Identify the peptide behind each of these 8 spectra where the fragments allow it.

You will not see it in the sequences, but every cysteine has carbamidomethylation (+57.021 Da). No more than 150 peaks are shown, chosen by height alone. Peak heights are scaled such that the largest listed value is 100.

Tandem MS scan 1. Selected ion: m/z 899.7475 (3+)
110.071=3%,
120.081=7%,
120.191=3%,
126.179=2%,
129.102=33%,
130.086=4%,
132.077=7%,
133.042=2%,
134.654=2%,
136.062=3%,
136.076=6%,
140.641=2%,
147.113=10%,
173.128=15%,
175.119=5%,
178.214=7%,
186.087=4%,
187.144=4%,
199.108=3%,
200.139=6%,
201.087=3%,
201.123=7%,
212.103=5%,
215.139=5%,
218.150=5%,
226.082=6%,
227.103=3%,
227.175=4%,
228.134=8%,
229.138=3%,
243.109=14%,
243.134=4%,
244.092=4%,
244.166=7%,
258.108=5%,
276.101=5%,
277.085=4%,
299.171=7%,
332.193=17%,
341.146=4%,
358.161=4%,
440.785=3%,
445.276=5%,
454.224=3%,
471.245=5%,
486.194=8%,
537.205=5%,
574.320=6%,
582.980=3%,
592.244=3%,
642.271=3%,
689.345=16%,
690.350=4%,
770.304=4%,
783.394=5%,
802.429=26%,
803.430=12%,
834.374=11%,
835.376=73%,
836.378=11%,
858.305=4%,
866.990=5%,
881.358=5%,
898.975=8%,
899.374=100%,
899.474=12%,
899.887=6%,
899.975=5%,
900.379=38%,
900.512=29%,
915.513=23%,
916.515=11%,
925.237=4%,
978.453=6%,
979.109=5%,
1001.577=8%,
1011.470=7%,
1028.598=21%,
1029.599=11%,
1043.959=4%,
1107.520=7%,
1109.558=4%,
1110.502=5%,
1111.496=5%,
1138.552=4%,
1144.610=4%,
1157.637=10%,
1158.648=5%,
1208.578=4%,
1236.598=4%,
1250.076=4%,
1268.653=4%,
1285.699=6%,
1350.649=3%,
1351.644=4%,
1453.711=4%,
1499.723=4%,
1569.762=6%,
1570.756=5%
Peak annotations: y1 +K (147.113), y2 +A (218.150), y3 +N (332.193), y4 +I (445.276), y5 +E (574.320), y6 +D (689.345), y7 +L (802.429), y8 +I (915.513), y9 +I (1028.598), y10 +E (1157.637), y11 +Q (1285.699), b2 +NQ (243.109), b4 +NE (486.194), y1-H2O (129.102), y1-NH3 (130.086), y2-H2O (200.139), y2-NH3 (201.123), b2-NH3 (226.082), b7-NH3 (858.305), int(INA) (299.171), int(LDE) (358.161), int(ILDE) (471.245), int(M[Oxidation]LM[Oxidation]E) (537.205), y6 13C (690.350), y7 13C (803.430), y8 13C (916.515), y9 13C (1029.599), y10 13C (1158.648)
Possible peptides:
1) NQNEQNM[Oxidation]LM[Oxidation]EM[Oxidation]QEIILDEINAK picked at isotope +1: confident, 99%

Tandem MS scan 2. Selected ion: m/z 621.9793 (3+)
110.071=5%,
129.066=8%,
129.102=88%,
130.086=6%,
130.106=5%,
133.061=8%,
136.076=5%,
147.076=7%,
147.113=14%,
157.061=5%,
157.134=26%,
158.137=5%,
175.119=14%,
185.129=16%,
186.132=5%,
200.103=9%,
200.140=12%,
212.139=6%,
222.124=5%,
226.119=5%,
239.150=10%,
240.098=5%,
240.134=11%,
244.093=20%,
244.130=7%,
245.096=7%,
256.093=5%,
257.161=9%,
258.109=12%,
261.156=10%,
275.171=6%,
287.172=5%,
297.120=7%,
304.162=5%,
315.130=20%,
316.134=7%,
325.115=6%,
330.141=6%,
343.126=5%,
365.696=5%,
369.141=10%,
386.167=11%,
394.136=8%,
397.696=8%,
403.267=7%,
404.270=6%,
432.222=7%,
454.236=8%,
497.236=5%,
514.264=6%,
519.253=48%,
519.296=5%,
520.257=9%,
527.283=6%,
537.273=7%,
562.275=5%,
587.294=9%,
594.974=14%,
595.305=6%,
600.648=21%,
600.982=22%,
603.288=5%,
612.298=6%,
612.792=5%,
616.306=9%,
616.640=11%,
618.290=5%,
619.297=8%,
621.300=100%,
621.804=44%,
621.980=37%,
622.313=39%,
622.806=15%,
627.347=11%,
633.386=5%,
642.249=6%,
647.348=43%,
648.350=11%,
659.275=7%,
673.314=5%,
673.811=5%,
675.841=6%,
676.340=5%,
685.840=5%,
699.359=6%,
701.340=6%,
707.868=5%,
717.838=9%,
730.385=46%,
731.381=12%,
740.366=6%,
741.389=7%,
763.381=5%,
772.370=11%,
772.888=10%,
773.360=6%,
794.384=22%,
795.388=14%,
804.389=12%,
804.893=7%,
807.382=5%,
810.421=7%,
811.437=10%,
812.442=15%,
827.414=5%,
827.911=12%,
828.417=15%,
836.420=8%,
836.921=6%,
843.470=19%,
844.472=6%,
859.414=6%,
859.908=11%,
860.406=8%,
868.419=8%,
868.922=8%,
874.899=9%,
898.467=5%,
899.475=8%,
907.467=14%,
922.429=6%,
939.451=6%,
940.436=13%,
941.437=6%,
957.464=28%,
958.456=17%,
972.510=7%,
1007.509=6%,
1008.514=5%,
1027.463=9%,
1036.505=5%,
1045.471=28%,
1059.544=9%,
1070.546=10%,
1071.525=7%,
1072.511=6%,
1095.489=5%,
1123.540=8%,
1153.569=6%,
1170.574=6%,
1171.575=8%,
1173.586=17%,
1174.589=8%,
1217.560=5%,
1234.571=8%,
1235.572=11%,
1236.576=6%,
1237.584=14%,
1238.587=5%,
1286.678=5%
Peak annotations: y1 +R (175.119), y2 +E (304.162), y3 +Q (432.222), y4 +S (519.253), y5 +K (647.348), y6 +M[Oxidation] (794.384), y6²⁺ (397.696), y7 +I (907.467), y7²⁺ (454.236), y8 +E (1036.505), y9 +S (1123.540), y9²⁺ (562.275), y10 +N (1237.584), y10²⁺ (619.297), y11²⁺ +I (675.841), y13²⁺ +EQ (804.389), y14²⁺ +Q (868.419), b2 +KQ (257.161), b4 +EQ (514.264), b5 +I (627.347), b6 +N (741.389), b7 +S (828.417), b8 +E (957.464), b9 +I (1070.546), y6-CH4SO (730.385), y6-CH4SO²⁺ (365.696), y7-CH4SO (843.470), y8-CH4SO (972.510), y9-CH4SO (1059.544), y10-CH4SO (1173.586), y10-CH4SO²⁺ (587.294), y11-CH4SO (1286.678), y14-CH4SO²⁺ (836.420), y14-H2O²⁺ (859.414), y14-NH3²⁺ (859.908), b2-H2O (239.150), b2-NH3 (240.134), b4-NH3 (497.236), b8-H2O (939.451), b8-NH3 (940.436), b13-NH3²⁺ (772.370), precursor-CH4SO³⁺ (600.648), precursor-NH3³⁺ (616.306), precursor³⁺ (621.980), int(QEQ) (386.167), y4 13C (520.257), precursor-CH4SO³⁺ 13C (600.982), precursor-NH3³⁺ 13C (616.640), precursor³⁺ 13C (622.313), y5 13C (648.350), y11²⁺ 13C (676.340), y6-CH4SO 13C (731.381), y6 13C (795.388), y13²⁺ 13C (804.893), y14-CH4SO²⁺ 13C (836.921), y7-CH4SO 13C (844.472), y14-NH3²⁺ 13C (860.406), y14²⁺ 13C (868.922), b8-NH3 13C (941.437), b8 13C (958.456), y10-CH4SO 13C (1174.589), y10 13C (1238.587)
Possible peptides:
1) KQEQINSEIM[Oxidation]KSQER: confident, 99%

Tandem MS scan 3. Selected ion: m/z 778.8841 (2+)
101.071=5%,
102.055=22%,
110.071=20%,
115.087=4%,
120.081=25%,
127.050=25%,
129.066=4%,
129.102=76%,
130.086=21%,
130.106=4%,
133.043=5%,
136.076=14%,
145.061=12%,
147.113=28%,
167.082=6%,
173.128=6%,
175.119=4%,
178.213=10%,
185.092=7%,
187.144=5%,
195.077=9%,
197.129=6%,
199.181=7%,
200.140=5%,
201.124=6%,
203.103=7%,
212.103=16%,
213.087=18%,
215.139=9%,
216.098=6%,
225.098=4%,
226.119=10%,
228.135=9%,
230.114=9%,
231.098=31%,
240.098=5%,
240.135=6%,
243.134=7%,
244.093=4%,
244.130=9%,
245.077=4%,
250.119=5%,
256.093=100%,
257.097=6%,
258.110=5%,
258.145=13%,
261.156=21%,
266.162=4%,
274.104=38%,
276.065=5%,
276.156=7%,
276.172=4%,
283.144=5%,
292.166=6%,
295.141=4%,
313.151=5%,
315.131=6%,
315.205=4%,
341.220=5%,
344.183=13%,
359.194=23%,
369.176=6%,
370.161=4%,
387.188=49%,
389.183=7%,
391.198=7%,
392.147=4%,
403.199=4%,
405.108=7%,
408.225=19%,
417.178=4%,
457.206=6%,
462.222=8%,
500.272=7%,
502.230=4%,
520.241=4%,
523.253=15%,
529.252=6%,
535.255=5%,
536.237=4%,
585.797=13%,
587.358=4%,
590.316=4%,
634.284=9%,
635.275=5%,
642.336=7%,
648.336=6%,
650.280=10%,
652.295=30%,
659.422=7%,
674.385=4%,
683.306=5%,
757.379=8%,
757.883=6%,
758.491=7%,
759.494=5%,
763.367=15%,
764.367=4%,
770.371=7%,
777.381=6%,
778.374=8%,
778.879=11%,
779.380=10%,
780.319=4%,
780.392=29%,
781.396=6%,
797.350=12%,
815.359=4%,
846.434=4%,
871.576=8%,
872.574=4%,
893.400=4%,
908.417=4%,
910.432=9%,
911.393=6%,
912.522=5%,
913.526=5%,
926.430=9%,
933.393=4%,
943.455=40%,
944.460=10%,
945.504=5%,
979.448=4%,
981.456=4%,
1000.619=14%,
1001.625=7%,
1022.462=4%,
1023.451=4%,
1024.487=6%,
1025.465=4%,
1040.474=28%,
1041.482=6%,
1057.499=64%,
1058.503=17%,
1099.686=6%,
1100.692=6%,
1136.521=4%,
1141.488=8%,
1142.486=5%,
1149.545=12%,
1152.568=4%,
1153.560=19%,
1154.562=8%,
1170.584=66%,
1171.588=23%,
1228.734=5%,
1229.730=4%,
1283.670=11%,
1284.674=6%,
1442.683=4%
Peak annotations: y1 +K (147.113), y2 +N (261.156), y3 +F (408.225), y4 +D (523.253), y5 +E (652.295), y7 +YK (943.455), y8 +N (1057.499), y8²⁺ (529.252), y9 +L (1170.584), y9²⁺ (585.797), y10 +I (1283.670), y10²⁺ (642.336), y1-H2O (129.102), y1-NH3 (130.086), y2-NH3 (244.130), y3-NH3 (391.198), y5-H2O (634.284), y5-NH3 (635.275), y6-NH3 (763.367), y7-NH3 (926.430), y8-NH3 (1040.474), y9-H2O (1152.568), y9-NH3 (1153.560), int(ILN) (341.220), int(EDF) (392.147), int(KEDF) (520.241), int(NYKE) (535.255), int(YKED) (536.237), immonium E (102.055), immonium F (120.081), immonium Y (136.076), y1-H2O 13C (130.106), y6-NH3 13C (764.367), y7 13C (944.460), y8-NH3 13C (1041.482), y8 13C (1058.503), y9-NH3 13C (1154.562), y9 13C (1171.588), y10 13C (1284.674)
Possible peptides:
1) [Acetyl]-TEILNYKEDFNK picked at isotope +1: probable, 90%

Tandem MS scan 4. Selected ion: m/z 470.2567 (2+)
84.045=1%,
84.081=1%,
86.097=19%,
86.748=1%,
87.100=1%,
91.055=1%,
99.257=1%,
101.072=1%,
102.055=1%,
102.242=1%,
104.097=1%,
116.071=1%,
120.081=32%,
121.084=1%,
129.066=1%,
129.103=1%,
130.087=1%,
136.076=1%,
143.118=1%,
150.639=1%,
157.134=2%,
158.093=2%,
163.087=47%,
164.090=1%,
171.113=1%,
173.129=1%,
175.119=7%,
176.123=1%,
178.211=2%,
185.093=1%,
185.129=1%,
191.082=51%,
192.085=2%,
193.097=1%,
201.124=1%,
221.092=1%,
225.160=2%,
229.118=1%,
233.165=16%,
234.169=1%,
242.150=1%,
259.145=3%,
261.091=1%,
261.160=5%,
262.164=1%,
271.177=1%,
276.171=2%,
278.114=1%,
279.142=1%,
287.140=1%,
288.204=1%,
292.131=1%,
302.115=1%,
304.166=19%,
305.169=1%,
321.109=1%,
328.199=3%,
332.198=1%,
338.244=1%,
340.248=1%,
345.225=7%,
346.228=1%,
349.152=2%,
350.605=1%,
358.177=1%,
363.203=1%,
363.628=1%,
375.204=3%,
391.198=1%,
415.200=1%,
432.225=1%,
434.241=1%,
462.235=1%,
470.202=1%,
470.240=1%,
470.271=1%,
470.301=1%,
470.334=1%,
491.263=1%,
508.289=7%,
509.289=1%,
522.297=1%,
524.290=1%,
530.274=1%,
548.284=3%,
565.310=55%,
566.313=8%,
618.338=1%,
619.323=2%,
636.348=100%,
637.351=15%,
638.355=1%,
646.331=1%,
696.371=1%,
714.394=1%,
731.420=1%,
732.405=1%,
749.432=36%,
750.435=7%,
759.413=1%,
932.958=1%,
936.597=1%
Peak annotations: y1 +R (175.119), y2 +I (288.204), y3 +G (345.225), y4 +Y (508.289), y5 +G (565.310), y6 +A (636.348), y7 +L (749.432), y1-NH3 (158.093), y2-NH3 (271.177), y3-NH3 (328.199), y4-NH3 (491.263), y5-NH3 (548.284), y6-NH3 (619.323), y7-NH3 (732.405), int(AG-CO) (101.072), int(AG) (129.066), int(GI-CO) (143.118), int(LA-CO) (157.134), int(GI) (171.113), int(LA) (185.129), int(GY-CO) (193.097), int(GY) (221.092), int(LAG) (242.150), int(GYG) (278.114), int(AGY) (292.131), int(AGYG) (349.152), int(GYGI) (391.198), immonium L/I (86.097), immonium F (120.081), immonium Y (136.076), immonium L/I 13C (87.100), immonium F 13C (121.084), y1 13C (176.123), y3 13C (346.228), y4 13C (509.289), y5 13C (566.313), y6 13C (637.351), y6 13C2 (638.355), y7 13C (750.435)
Possible peptides:
1) [Acetyl]-FLAGYGIR picked at isotope +1: probable, 90%

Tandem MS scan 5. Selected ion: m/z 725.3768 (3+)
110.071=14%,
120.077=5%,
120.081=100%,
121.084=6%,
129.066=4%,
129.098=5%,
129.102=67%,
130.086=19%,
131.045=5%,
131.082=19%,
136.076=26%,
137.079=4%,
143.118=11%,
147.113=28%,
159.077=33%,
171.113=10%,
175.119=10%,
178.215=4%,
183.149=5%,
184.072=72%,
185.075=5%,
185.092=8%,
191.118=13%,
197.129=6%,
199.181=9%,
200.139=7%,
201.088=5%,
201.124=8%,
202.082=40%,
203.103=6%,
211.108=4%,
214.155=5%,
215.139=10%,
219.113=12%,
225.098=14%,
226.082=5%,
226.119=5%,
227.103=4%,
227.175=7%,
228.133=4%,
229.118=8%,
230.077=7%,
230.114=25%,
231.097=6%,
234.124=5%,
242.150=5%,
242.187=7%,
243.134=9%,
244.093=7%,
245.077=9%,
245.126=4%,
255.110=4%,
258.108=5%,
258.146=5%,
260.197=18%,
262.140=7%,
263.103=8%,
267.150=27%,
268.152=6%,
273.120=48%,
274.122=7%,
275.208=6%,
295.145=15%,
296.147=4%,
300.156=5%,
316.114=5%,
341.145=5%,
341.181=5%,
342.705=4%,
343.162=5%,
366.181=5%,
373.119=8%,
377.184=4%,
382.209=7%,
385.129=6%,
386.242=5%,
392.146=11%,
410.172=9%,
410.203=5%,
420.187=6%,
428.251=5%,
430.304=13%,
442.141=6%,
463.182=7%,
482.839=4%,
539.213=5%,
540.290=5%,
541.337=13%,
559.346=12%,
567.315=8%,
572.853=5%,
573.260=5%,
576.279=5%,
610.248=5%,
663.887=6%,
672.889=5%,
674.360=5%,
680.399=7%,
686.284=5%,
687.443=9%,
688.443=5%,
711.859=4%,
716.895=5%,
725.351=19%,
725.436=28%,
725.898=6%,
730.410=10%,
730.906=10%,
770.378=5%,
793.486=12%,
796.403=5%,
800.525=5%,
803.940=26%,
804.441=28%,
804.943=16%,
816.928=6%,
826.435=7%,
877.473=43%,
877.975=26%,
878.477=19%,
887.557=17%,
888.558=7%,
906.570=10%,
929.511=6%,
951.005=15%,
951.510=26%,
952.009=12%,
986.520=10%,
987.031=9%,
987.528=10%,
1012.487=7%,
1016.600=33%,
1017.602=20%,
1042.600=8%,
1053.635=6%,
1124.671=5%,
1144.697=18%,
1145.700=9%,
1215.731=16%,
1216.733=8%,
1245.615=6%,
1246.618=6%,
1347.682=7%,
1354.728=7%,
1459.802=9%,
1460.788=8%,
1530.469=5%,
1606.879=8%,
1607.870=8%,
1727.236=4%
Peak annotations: y1 +K (147.113), y2 +I (260.197), y4 +GI (430.304), y5 +E (559.346), y6 +K (687.443), y7 +L (800.525), y8 +S (887.557), y9 +E (1016.600), y10 +K (1144.697), y10²⁺ (572.853), y11 +A (1215.731), y12²⁺ +E (672.889), y13 +D (1459.802), y13²⁺ (730.410), y14 +F (1606.879), y14²⁺ (803.940), y15²⁺ +F (877.473), y16²⁺ +F (951.005), y17²⁺ +A (986.520), b2 +[Acetyl]-SA (201.088), y1-H2O (129.102), y1-NH3 (130.086), y2-H2O (242.187), y5-H2O (541.337), y12-H2O²⁺ (663.887), int(EGI) (300.156), int(DEA) (316.114), int(AFF) (366.181), int(FDE) (392.146), int(FFD) (410.172), int(LKEG) (428.251), int(FDEA) (463.182), int(FFDE) (539.213), immonium F (120.081), immonium F 13C (121.084), y6 13C (688.443), y13²⁺ 13C (730.906), y14²⁺ 13C (804.441), y14²⁺ 13C2 (804.943), y15²⁺ 13C (877.975), y15²⁺ 13C2 (878.477), y8 13C (888.558), y16²⁺ 13C (951.510), y16²⁺ 13C2 (952.009), y17²⁺ 13C (987.031), y17²⁺ 13C2 (987.528), y9 13C (1017.602), y10 13C (1145.700), y11 13C (1216.733), y13 13C (1460.788), y14 13C (1607.870)
Possible peptides:
1) [Acetyl]-SAAFFFDEAKESLKEGIIK picked at isotope +2: probable, 90%

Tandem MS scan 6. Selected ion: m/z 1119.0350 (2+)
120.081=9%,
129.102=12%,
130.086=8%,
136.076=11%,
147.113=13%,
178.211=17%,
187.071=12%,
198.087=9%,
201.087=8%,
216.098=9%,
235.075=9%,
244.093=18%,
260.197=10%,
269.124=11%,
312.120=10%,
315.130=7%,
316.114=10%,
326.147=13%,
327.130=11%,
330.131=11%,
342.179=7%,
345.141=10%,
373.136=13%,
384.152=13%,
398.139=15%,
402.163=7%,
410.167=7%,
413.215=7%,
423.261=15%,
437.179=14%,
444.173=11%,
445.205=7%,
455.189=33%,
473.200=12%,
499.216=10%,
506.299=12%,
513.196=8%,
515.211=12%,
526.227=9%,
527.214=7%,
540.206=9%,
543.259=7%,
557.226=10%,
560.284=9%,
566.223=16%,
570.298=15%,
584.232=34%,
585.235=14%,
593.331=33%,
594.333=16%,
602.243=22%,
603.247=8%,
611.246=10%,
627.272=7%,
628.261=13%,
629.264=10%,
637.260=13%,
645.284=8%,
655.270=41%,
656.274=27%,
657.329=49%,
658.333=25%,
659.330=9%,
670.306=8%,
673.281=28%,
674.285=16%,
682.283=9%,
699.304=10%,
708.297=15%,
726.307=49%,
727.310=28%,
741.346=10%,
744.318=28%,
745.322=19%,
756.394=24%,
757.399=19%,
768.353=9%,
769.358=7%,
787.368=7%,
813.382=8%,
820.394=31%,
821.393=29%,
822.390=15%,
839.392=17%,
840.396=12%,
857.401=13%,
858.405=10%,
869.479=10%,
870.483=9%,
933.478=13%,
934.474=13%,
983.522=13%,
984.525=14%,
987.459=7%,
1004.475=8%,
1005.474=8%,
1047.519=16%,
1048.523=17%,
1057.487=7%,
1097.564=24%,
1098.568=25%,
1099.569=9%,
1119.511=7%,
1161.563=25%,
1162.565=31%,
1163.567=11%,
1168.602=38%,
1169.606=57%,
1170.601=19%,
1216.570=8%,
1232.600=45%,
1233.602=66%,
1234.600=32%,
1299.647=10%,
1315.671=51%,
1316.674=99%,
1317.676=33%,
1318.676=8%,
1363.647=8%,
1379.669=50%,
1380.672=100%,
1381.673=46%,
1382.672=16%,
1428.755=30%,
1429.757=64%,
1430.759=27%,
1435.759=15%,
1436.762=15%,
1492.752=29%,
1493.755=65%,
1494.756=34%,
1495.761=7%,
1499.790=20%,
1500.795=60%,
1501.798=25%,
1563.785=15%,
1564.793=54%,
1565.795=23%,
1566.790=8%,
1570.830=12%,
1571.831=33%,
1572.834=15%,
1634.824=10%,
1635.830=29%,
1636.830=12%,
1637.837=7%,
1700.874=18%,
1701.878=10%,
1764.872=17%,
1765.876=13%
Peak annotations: y1 +K (147.113), y2 +I (260.197), y3 +Y (423.261), y4 +M[Oxidation] (570.298), y5 +S (657.329), y6 +Y (820.394), y7 +L (933.478), y8 +N (1047.519), y9 +N (1161.563), y10 +A (1232.600), y11 +F (1379.669), y12 +L (1492.752), y13 +A (1563.785), y14 +A (1634.824), b6 (473.200), b7 +E (602.243), b8 +A (673.281), b9 +A (744.318), b10 +L (857.401), b11 +F (1004.475), y1-H2O (129.102), y1-NH3 (130.086), y4-CH4SO (506.299), y5-CH4SO (593.331), y6-CH4SO (756.394), y7-CH4SO (869.479), y8-CH4SO (983.522), y9-CH4SO (1097.564), y10-CH4SO (1168.602), y11-CH4SO (1315.671), y12-CH4SO (1428.755), y13-CH4SO (1499.790), y14-CH4SO (1570.830), b4-H2O (269.124), b5-H2O (326.147), b6-H2O (455.189), b7-H2O (584.232), b8-H2O (655.270), b9-H2O (726.307), b10-H2O (839.392), a6 (445.205), a8 (645.284), int(GTG-H2O) (198.087), int(GTG) (216.098), int(GGE) (244.093), int(EEA-H2O) (312.120), int(GEE) (316.114), int(EEA) (330.131), int(NNL) (342.179), int(TGGE) (345.141), int(GGEE) (373.136), int(YSM[Oxidation]) (398.139), int(ANNL) (413.215), immonium F (120.081), immonium Y (136.076), b7-H2O 13C (585.235), y5-CH4SO 13C (594.333), b7 13C (603.247), b8-H2O 13C (656.274), y5 13C (658.333), y5 13C2 (659.330), b8 13C (674.285), b9-H2O 13C (727.310), b9 13C (745.322), y6-CH4SO 13C (757.399), y6 13C (821.393), y6 13C2 (822.390), b10-H2O 13C (840.396), b10 13C (858.405), y7-CH4SO 13C (870.483), y7 13C (934.474), y8-CH4SO 13C (984.525), b11 13C (1005.474), y8 13C (1048.523), y9-CH4SO 13C (1098.568), y9-CH4SO 13C2 (1099.569), y9 13C (1162.565), y9 13C2 (1163.567), y10-CH4SO 13C (1169.606), y10-CH4SO 13C2 (1170.601), y10 13C (1233.602), y10 13C2 (1234.600), y11-CH4SO 13C (1316.674), y11-CH4SO 13C2 (1317.676), y11-CH4SO 13C3 (1318.676), y11 13C (1380.672), y11 13C2 (1381.673), y11 13C3 (1382.672), y12-CH4SO 13C (1429.757), y12-CH4SO 13C2 (1430.759), y12 13C (1493.755), y12 13C2 (1494.756), y12 13C3 (1495.761), y13-CH4SO 13C (1500.795), y13-CH4SO 13C2 (1501.798), y13 13C (1564.793), y13 13C2 (1565.795), y13 13C3 (1566.790), y14-CH4SO 13C (1571.831), y14-CH4SO 13C2 (1572.834), y14 13C (1635.830), y14 13C2 (1636.830), y14 13C3 (1637.837)
Possible peptides:
1) AGTGGEEAALFANNLYSM[Oxidation]YIK picked at isotope +1: probable, 95%

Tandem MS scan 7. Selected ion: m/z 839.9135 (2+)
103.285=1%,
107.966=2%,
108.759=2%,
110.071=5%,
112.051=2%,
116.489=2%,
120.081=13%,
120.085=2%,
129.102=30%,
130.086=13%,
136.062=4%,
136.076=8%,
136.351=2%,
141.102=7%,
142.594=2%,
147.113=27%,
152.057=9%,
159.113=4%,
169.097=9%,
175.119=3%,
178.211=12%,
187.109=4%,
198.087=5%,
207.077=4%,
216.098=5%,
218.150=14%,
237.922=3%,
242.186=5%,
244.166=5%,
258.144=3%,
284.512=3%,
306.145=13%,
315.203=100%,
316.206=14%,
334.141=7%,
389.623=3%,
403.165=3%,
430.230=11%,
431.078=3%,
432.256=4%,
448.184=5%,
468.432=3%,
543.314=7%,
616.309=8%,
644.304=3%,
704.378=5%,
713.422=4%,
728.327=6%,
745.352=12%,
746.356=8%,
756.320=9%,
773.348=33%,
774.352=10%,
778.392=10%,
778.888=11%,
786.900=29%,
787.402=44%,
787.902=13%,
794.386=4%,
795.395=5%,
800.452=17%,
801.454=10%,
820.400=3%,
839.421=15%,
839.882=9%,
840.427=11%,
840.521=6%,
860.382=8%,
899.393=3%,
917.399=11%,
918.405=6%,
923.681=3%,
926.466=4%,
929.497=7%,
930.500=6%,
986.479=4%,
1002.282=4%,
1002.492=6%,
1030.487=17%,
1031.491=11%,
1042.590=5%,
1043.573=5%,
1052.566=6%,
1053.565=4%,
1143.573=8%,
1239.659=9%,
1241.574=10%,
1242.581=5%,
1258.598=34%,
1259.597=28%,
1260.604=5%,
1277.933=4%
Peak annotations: -
Possible peptides: unassigned

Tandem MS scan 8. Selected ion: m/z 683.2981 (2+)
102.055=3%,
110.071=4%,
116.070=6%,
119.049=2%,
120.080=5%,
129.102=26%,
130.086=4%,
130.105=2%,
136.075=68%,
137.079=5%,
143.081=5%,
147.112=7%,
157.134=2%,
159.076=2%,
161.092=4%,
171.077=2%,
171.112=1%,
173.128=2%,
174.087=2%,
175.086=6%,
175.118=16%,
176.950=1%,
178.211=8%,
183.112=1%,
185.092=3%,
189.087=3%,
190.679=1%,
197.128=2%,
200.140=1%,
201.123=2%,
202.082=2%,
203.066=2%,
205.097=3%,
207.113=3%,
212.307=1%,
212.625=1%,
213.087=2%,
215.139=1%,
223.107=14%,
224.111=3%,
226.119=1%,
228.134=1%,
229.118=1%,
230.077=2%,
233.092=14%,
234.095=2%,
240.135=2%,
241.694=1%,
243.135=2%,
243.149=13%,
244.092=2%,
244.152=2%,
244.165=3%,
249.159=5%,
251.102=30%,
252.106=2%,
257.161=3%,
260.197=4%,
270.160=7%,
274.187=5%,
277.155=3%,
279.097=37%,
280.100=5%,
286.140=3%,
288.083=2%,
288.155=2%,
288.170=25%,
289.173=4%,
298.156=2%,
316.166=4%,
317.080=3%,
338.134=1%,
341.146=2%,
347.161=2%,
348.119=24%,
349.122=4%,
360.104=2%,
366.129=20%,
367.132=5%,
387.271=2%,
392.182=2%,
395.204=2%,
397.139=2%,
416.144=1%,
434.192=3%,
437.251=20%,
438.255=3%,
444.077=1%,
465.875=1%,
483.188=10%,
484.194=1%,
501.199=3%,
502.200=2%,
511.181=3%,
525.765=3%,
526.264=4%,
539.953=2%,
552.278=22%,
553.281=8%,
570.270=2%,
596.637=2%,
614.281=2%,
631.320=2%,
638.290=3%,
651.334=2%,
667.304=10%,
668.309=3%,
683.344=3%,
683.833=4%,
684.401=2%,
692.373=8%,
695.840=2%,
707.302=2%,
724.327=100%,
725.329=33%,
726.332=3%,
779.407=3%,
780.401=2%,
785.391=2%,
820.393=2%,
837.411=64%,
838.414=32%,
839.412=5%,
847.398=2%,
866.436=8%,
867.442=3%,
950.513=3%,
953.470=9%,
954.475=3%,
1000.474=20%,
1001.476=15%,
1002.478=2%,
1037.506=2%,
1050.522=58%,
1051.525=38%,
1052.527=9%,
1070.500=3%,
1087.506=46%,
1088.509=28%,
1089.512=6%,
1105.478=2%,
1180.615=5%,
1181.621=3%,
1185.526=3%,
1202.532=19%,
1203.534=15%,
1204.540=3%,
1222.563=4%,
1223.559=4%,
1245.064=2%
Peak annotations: y1 +K (147.112), y2 +I (260.197), y8 (1000.474), y9 +S (1087.506), y10 +D (1202.532), b2 +YD (279.097), b3 +S (366.129), y1-H2O (129.102), y1-NH3 (130.086), y6-H2O (780.401), b3-H2O (348.119), a2 (251.102), a3 (338.134), immonium Y (136.075), y1-H2O 13C (130.105), immonium Y 13C (137.079), a2 13C (252.106), b2 13C (280.100), b3-H2O 13C (349.122), b3 13C (367.132), y8 13C (1001.476), y8 13C2 (1002.478), y9 13C (1088.509), y9 13C2 (1089.512), y10 13C (1203.534), y10 13C2 (1204.540)
Possible peptides:
1) YDSN[Deamidated]SN[Deamidated]S[Phospho]KKIK: possible, 55%
2) YDSN[Deamidated]S[Phospho]N[Deamidated]SKKIK: possible, 40%

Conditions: Origin (species): Borreliella burgdorferi.